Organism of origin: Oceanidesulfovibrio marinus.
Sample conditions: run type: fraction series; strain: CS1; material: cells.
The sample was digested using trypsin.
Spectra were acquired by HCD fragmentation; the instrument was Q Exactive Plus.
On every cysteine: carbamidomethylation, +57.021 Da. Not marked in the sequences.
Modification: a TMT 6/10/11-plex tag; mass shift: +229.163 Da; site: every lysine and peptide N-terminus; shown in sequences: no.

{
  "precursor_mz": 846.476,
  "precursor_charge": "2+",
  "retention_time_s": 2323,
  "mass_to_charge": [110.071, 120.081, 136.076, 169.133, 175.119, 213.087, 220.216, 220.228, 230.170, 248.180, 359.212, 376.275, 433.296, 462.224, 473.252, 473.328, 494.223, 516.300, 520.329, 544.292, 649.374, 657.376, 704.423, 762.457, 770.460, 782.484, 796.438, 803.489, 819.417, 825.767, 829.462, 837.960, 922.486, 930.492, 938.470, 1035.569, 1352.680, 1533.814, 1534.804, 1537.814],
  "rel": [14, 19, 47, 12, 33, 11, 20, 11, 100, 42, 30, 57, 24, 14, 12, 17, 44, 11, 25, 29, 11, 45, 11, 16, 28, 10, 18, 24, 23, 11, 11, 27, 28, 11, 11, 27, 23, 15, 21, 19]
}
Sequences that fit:
1. ENAIICLESGK	firm
Calculated mass: 1690.9330 Da; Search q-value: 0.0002; Protein match: Transcriptional regulator (DQK91_08615, A0A6P1ZHX4); Taxon: Oceanidesulfovibrio marinus; Neutral mass: 1690.937 Da
Matched peaks: 230.17 = intact tag, 359.21 = b1, 376.28 = y1, 433.30 = y2, 473.25 = b2, 516.30 = a3, 520.33 = y3, 544.29 = b3, 649.37 = y4, 657.38 = b4, 762.46 = y5, 770.46 = b5, 837.96 = precursor-NH3++, 922.49 = y6, 930.49 = b6, 1035.57 = y7